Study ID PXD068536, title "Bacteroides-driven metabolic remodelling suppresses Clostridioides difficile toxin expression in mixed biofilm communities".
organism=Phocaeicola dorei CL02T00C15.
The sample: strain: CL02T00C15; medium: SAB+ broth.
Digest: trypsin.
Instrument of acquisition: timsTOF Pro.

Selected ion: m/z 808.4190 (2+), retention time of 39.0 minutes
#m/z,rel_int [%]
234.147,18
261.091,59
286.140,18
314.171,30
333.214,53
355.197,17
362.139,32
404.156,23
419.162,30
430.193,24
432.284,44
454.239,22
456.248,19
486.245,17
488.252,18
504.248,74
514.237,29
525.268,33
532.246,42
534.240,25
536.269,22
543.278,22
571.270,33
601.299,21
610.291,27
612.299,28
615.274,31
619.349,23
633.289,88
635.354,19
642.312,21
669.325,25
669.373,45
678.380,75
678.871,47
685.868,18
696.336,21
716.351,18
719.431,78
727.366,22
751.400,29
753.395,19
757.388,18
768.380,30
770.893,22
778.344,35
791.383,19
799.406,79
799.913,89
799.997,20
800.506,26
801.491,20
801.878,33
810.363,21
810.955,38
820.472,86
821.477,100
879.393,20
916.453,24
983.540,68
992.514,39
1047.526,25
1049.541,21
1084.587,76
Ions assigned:
  234.147 y2
  333.214 y3
  432.284 y4
  719.431 y7
  820.472 y8
  983.540 y9
  1084.587 y10
  678.380 y13++
  261.091 b2
  362.139 b3
  419.162 b4
  532.246 b5
  633.289 b6
  619.349 y12-NH3++
  669.373 y13-H2O++
  514.237 b5-H2O
  615.274 b6-H2O
  778.344 b7-H2O
  879.393 b8-H2O
  504.248 a5
  799.406 precursor-H2O++
  799.913 precursor-NH3++
Sequences that fit:
#1 METGLTYTSTVVVSK	almost certain
Modifications: none
Molecular formula: C70H118N16O25S
Theoretical neutral mass: 1614.8175 Da
Precursor error: +3.7 ppm
Explained intensity: 52%
Cleavages seen: 10 of 14
Measured neutral mass: 1614.823 Da
Order taken from the database: M1-E2, S9-V11, S14-K15